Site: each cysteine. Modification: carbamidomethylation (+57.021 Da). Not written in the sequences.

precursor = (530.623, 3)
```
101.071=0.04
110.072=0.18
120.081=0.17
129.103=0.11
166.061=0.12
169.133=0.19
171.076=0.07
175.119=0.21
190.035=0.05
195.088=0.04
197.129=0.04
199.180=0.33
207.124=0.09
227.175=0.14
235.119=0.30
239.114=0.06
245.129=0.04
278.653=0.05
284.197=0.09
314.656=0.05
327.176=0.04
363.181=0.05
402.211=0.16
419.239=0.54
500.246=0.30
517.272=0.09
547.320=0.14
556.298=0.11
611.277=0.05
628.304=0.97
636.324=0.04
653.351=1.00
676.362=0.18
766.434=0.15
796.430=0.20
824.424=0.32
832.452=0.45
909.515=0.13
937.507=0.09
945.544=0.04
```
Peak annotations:
175.119 y1
419.239 y3
556.298 y4
278.653 y4++
653.351 y5
327.176 y5++
766.434 y6
500.246 b4
628.304 b5
314.656 b5++
363.181 b6++
824.424 b7
937.507 b8
402.211 y3-NH3
636.324 y5-NH3
611.277 b5-NH3
796.430 a7
909.515 a8
169.133 PV-CO internal
197.129 PV internal
207.124 PH-CO internal
235.119 PH internal
245.129 PF internal
101.071 immonium Q
110.072 immonium H
120.081 immonium F
Proposed peptide: DRLDQPVIPHPFR
Confidence: high
Runners-up: none close
Modified residues: none | Chemical formula: C72H112N22O19 | Monoisotopic mass: 1588.8474 Da | Intensity explained: 74% | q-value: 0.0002 | Measured neutral mass: 1588.847 Da

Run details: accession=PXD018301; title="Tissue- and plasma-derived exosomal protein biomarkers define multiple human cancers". Species in the dataset: Homo sapiens and Mus musculus. The sample was digested using trypsin. Fragmentation was done with HCD.